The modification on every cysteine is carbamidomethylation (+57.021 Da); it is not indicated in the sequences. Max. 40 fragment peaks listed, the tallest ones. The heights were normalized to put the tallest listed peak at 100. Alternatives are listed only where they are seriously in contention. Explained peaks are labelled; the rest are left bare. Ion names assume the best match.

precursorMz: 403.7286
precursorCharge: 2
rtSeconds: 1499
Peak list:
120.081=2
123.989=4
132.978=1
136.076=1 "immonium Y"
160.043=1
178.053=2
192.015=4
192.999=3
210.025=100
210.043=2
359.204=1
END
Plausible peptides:
  VGVVGYGR | uncertain, 60%

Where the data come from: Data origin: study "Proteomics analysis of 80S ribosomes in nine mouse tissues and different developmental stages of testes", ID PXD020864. The sample analysed here came from Mus musculus. Recorded for this sample: material: kidney; time: adult; extract: 80S ribosome (monosome) proteins. Digestion enzyme: trypsin. The peptide ions were fragmented by HCD; the mass spectrometer was Orbitrap Fusion Lumos.